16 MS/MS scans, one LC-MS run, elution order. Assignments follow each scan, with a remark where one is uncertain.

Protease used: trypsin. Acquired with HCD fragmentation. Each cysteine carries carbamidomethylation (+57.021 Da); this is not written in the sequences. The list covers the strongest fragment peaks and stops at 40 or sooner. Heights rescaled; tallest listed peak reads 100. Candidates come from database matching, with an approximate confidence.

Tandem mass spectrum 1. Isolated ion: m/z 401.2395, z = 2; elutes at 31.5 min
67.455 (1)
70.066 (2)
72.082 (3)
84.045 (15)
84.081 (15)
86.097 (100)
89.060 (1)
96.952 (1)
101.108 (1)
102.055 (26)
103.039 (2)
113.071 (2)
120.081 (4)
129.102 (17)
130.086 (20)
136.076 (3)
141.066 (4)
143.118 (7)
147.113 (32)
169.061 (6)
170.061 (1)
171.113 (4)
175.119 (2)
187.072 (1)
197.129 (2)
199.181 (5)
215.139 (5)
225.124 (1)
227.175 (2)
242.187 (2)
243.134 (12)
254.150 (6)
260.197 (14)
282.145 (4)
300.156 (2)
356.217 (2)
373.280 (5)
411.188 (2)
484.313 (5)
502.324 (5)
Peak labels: 147.11 = y1 +K, 260.20 = y2 +L, 373.28 = y3 +L, 502.32 = y4 +E, 187.07 = b2 +EG, 300.16 = b3 +L, 129.10 = y1-H2O, 130.09 = y1-NH3, 242.19 = y2-H2O, 484.31 = y4-H2O, 169.06 = b2-H2O, 282.15 = b3-H2O, 411.19 = b4-H2O, 102.06 = a1, 143.12 = internal GL-CO, 171.11 = internal GL, 199.18 = internal LL-CO, 215.14 = internal LE-CO, 225.12 = internal LE-H2O, 227.18 = internal LL, 243.13 = internal LE, 356.22 = internal LEL, 84.05 = E-H2O immonium, 84.08 = K-NH3 immonium, 86.10 = L/I immonium, 101.11 = K immonium
Sequences that fit: {"EGLELLK": "80%"}
Observed mass: 800.464 Da

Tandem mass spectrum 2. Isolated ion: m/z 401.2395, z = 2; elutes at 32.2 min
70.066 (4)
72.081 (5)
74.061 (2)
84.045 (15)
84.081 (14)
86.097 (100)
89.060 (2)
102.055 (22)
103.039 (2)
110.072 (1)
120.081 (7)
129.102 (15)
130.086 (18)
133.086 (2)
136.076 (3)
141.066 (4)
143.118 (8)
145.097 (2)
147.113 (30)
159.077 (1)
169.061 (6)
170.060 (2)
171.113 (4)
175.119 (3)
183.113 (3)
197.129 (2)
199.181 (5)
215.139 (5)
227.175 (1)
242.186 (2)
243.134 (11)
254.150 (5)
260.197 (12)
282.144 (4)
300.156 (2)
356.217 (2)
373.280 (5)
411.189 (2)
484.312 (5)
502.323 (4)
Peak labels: 147.11 = y1 +K, 260.20 = y2 +L, 373.28 = y3 +L, 502.32 = y4 +E, 300.16 = b3 +EGL, 129.10 = y1-H2O, 130.09 = y1-NH3, 242.19 = y2-H2O, 484.31 = y4-H2O, 169.06 = b2-H2O, 282.14 = b3-H2O, 411.19 = b4-H2O, 102.06 = a1, 159.08 = a2, 143.12 = internal GL-CO, 171.11 = internal GL, 199.18 = internal LL-CO, 215.14 = internal LE-CO, 227.18 = internal LL, 243.13 = internal LE, 356.22 = internal LEL, 84.05 = E-H2O immonium, 84.08 = K-NH3 immonium, 86.10 = L/I immonium
Sequences that fit: {"EGLELLK": "70%"}
Observed mass: 800.464 Da

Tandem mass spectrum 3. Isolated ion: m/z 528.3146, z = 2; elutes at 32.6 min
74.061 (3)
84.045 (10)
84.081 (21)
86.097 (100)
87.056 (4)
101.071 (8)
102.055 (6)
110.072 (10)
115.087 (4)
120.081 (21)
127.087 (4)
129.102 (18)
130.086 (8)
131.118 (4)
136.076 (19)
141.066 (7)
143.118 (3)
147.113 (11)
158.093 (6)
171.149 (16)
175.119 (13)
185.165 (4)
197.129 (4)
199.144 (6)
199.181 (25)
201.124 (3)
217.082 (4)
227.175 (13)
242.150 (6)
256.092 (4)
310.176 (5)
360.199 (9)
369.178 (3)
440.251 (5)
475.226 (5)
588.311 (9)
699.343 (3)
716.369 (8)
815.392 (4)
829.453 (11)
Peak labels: 175.12 = y1 +R, 475.23 = y4 +QDG, 588.31 = y5 +L, 716.37 = y6 +Q, 829.45 = y7 +L, 227.18 = b2 +IL, 158.09 = y1-NH3, 699.34 = y6-NH3, 199.18 = a2, 242.15 = internal LQ, 84.05 = Q-NH3 immonium, 86.10 = L/I immonium, 101.07 = Q immonium
Sequences that fit: {"ILLQLQDGR": "90%"}
Molecular formula: C46H82N14O14
Observed mass: 1054.615 Da

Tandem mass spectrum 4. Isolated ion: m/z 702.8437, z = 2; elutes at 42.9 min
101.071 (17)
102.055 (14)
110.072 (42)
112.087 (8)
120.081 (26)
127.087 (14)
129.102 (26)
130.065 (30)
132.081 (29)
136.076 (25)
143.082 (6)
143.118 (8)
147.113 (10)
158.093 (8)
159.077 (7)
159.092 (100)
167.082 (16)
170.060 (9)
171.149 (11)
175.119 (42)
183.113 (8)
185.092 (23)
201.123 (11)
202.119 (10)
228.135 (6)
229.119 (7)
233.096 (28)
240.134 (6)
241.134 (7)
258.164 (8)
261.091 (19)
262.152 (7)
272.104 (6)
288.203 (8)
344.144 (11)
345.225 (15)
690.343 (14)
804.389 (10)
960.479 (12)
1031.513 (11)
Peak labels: 175.12 = y1 +R, 288.20 = y2 +I, 345.23 = y3 +G, 229.12 = b2 +ID, 344.14 = b3 +D, 158.09 = y1-NH3, 201.12 = a2, 101.07 = Q immonium, 112.09 = R-NH3 immonium, 159.09 = W immonium
Sequences that fit: {"IDDLQWSSDGIR": "40%"}
Observed mass: 1403.673 Da

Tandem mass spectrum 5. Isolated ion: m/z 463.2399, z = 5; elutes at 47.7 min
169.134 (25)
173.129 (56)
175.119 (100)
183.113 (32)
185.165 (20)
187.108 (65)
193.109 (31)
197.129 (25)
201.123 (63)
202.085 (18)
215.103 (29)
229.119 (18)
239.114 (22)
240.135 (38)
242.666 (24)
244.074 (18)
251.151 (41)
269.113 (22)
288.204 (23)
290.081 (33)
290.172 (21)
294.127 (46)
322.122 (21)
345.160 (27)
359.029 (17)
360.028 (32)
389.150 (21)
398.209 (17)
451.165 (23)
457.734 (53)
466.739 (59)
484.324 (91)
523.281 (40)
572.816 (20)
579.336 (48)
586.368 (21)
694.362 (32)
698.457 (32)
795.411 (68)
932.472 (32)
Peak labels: -
Sequences that fit: no reliable match
Observed mass: 2311.163 Da

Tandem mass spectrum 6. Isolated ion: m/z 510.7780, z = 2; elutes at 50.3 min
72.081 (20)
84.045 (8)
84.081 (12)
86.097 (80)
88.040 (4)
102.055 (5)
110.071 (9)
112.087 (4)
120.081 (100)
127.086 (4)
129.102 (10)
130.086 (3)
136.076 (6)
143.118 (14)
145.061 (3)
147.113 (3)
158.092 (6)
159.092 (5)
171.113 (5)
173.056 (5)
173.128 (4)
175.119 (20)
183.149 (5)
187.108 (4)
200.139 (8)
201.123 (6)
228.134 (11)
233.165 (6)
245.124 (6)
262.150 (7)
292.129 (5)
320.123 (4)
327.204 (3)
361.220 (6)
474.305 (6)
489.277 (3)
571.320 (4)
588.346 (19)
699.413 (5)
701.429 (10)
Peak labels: 175.12 = y1 +R, 262.15 = y2 +S, 489.28 = y4 +NI, 701.43 = y6 +VL, 173.06 = b2 +GD, 320.12 = b3 +F, 158.09 = y1-NH3, 245.12 = y2-NH3, 145.06 = a2, 292.13 = a3, 173.13 = internal IS-CO, 200.14 = internal LN-CO, 201.12 = internal IS, 228.13 = internal LN, 327.20 = internal VLN, 72.08 = V immonium, 86.10 = L/I immonium, 88.04 = D immonium, 112.09 = R-NH3 immonium, 120.08 = F immonium
Sequences that fit: {"GDFVLNISR": "50%", "GDFLVNISR": "20%"}
The order of two neighbouring residues is in doubt.
Observed mass: 1019.541 Da

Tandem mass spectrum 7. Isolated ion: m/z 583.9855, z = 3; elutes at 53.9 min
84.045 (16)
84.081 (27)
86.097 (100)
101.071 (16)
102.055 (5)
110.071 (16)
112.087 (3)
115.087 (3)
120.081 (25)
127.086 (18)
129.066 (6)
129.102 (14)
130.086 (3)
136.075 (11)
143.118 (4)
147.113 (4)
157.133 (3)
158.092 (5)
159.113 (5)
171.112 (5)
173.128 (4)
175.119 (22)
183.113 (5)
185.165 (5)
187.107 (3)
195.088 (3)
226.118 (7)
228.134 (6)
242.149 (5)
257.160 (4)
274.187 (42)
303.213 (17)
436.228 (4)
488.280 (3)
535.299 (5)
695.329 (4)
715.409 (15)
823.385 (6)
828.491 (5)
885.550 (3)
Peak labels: 175.12 = y1 +R, 274.19 = y2 +V, 488.28 = y4 +VD, 715.41 = y7 +GAV, 828.49 = y8 +I, 129.07 = b2 +GA, 242.15 = b3 +I, 436.23 = b5 +GH, 535.30 = b6 +V, 695.33 = b7 +C, 823.39 = b8 +Q, 158.09 = y1-NH3, 257.16 = y2-NH3, 101.07 = a2, 143.12 = internal IG-CO, 171.11 = internal IG, 195.09 = internal GH, 228.13 = internal QV, 84.05 = Q-NH3 immonium, 86.10 = L/I immonium, 110.07 = H immonium, 112.09 = R-NH3 immonium
Sequences that fit: {"GAIGHVCQVIGAVVDVR": "99%"}
Molecular formula: C75H128N24O22S
Observed mass: 1748.935 Da

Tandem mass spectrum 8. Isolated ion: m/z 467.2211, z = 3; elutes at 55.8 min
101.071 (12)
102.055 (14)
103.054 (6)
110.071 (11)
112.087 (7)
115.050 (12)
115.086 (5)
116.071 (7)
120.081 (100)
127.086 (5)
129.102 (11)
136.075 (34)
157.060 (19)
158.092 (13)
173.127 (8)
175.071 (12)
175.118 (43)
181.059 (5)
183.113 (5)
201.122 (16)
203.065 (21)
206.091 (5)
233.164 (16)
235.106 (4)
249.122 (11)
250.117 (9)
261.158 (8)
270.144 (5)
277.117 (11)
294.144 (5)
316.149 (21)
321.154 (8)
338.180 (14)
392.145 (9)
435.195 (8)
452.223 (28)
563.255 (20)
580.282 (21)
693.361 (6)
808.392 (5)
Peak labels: -
Sequences that fit: unassigned
Observed mass: 1398.641 Da

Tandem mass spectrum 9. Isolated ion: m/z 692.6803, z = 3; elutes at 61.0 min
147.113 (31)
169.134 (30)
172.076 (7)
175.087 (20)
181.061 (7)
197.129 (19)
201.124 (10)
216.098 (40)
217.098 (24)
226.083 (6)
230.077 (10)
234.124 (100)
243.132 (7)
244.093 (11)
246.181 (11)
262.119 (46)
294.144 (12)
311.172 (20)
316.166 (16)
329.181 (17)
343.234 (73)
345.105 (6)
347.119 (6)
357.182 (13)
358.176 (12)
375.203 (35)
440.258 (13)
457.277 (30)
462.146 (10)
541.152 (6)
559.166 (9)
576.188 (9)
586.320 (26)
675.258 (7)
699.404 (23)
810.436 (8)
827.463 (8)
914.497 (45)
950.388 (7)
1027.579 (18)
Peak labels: 147.11 = y1 +K, 246.18 = y2 +V, 343.23 = y3 +P, 457.28 = y4 +N, 586.32 = y5 +E, 699.40 = y6 +I, 827.46 = y7 +Q, 914.50 = y8 +S, 1027.58 = y9 +I, 262.12 = b2 +NF, 375.20 = b3 +L, 950.39 = b9, 810.44 = y7-NH3, 358.18 = b3-NH3, 234.12 = a2, 169.13 = internal PV-CO, 197.13 = internal PV, 201.12 = internal LS, 216.10 = internal SQ, 226.08 = internal EN-H2O, 230.08 = internal DN, 243.13 = internal IE, 244.09 = internal EN, 311.17 = internal NPV, 329.18 = internal ISQ, 345.11 = internal DDN, 347.12 = internal SGSD
Sequences that fit: {"NFLSGSDDNVISQIENPVK": "99%"}
Molecular formula: C89H142N24O33
Observed mass: 2075.019 Da

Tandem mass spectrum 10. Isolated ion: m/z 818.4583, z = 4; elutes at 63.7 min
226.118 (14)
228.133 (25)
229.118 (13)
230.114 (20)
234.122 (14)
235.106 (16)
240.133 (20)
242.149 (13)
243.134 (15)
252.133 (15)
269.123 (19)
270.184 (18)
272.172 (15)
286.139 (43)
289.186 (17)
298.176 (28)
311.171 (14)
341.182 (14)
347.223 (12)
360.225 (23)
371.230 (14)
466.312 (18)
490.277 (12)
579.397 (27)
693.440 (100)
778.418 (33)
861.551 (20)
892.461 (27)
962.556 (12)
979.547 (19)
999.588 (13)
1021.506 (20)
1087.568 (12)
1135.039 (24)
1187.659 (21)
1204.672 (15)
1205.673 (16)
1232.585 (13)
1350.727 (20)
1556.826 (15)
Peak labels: 289.19 = y3 +AAK, 360.23 = y4 +A, 1087.57 = y11, 778.42 = y16^2+, 466.31 = b4, 579.40 = b5 +I, 693.44 = b6 +N, 347.22 = b6^2+, 1204.67 = b11, 1187.66 = b11-NH3, 240.13 = internal PAA, 242.15 = internal AVA, 286.14 = internal IGD, 341.18 = internal PAAT, 1205.67 = b11 M+1
Sequences that fit: {"RIPVINPATQNIIGDIPAATKEDVDVAVAAAK": "90%"}
Molecular formula: C144H244N40O46
Observed mass: 3269.804 Da

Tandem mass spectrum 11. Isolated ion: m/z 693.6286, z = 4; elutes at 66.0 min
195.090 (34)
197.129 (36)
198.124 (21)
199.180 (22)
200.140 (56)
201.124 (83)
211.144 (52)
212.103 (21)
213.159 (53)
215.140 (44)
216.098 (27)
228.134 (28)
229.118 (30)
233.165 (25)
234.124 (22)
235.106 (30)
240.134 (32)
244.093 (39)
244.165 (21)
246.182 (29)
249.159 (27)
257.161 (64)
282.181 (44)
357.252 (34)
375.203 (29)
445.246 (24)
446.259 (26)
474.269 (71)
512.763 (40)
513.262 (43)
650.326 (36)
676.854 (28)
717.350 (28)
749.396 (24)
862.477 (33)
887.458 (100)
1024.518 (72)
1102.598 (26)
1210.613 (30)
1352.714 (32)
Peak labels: 375.20 = y3 +AER, 474.27 = y4 +V, 717.35 = y6 +QD, 887.46 = y8 +GL, 1024.52 = y9 +H, 512.76 = y9^2+, 1210.61 = y11 +SV, 1352.71 = y13 +AA, 676.85 = y13^2+, 213.16 = b2 +VL, 749.40 = b7, 862.48 = b8 +L, 282.18 = internal PLA, 445.25 = internal PLAY, 513.26 = y9^2+ M+1
Sequences that fit: {"VLENVGHLPLAYIAASVHGLQDVAER": "90%"}
Molecular formula: C124H199N35O37
Observed mass: 2770.485 Da

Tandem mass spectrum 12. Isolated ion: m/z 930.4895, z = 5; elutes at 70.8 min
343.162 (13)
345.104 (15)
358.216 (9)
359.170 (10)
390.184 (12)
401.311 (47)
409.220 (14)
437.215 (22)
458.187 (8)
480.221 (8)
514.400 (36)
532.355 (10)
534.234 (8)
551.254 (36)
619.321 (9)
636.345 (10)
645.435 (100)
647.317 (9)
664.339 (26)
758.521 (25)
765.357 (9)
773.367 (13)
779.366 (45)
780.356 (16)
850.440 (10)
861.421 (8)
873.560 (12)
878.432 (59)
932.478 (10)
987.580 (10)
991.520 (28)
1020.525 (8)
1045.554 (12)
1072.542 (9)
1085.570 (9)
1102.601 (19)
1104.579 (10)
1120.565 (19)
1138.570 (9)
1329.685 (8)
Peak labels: -
Sequences that fit: none found
Observed mass: 4647.411 Da

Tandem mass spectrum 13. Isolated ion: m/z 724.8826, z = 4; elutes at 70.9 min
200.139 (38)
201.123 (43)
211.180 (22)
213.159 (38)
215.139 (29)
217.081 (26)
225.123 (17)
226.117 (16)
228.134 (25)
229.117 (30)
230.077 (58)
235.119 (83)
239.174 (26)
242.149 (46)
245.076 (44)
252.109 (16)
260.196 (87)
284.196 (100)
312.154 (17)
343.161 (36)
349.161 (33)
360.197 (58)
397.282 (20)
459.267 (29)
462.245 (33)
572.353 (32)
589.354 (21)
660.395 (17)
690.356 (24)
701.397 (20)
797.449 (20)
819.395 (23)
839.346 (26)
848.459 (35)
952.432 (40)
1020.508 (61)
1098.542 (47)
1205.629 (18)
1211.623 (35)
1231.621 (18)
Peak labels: 260.20 = y2 +LK, 589.35 = y5 +TLD, 660.40 = y6 +A, 797.45 = y7 +H, 1098.54 = y10 +GED, 1211.62 = y11 +L, 284.20 = b3 +GIL, 343.16 = internal LDN, 349.16 = internal PHN, 462.25 = internal PHNL, 690.36 = internal PHNLID
Sequences that fit: {"GILQPHNLIDELDNILGEDHATLDLK": "90%"}
Molecular formula: C127H206N34O43
Observed mass: 2895.501 Da

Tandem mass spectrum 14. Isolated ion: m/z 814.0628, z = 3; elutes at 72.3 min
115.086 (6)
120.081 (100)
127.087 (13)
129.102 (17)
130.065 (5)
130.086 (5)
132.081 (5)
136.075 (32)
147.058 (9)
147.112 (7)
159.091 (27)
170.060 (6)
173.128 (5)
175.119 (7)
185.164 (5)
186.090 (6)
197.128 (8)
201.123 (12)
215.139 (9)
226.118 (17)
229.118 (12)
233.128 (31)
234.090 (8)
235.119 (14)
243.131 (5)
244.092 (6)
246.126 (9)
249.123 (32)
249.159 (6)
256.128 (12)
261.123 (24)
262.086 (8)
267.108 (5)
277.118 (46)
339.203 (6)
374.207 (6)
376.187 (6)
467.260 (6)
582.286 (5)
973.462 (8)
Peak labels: 147.11 = y1 +K, 277.12 = b2 +FE, 376.19 = b3 +V, 129.10 = y1-H2O, 130.09 = y1-NH3, 201.12 = y2-NH3, 249.12 = a2, 229.12 = internal EV, 233.13 = internal PY-CO, 261.12 = internal PY, 267.11 = internal HE, 374.21 = internal PYL, 120.08 = F immonium, 136.08 = Y immonium, 159.09 = W immonium
Sequences that fit: {"FEVWPYLETYTEDVAHELAK": "60%"}
Observed mass: 2439.167 Da

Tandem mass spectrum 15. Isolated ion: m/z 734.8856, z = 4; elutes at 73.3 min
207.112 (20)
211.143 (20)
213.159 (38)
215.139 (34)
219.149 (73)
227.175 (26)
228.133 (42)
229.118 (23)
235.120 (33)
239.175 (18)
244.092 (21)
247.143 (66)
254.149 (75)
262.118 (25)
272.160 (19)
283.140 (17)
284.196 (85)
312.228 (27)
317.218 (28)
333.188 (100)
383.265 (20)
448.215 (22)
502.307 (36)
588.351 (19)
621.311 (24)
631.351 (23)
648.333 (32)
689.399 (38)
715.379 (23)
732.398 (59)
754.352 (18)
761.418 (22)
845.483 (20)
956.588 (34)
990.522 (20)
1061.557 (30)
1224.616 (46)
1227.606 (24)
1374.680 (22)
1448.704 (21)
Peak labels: -
Sequences that fit: unassigned
Observed mass: 2935.513 Da

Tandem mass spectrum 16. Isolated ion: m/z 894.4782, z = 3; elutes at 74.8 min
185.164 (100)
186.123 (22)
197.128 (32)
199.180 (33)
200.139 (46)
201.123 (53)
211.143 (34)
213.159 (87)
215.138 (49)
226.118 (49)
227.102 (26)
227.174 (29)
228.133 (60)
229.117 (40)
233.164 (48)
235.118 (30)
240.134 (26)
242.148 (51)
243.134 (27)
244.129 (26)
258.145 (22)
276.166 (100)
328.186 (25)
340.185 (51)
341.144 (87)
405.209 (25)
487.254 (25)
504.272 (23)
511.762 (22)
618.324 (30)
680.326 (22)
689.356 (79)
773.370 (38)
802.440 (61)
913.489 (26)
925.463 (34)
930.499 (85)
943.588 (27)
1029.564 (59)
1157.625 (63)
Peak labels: 276.17 = y2 +TR, 405.21 = y3 +E, 504.27 = y4 +V, 618.32 = y5 +N, 689.36 = y6 +A, 802.44 = y7 +I, 930.50 = y8 +Q, 1029.56 = y9 +V, 1157.63 = y10 +Q, 213.16 = b2 +VI, 925.46 = b9, 487.25 = y4-NH3, 244.13 = y4-NH3^2+, 185.16 = a2, 199.18 = internal IL-CO, 200.14 = internal QV-CO, 201.12 = internal LD-CO, 211.14 = internal PL, 215.14 = internal LE-CO, 227.10 = internal PE, 227.17 = internal IL, 228.13 = internal QV, 229.12 = internal LD, 242.15 = internal IQ, 243.13 = internal LE, 340.19 = internal PLE, 341.14 = internal PEN, 680.33 = internal PENPLE
Sequences that fit: {"VILDGSPENPLEFIQVQIANVETR": "90%"}
Molecular formula: C119H193N31O39
Observed mass: 2680.413 Da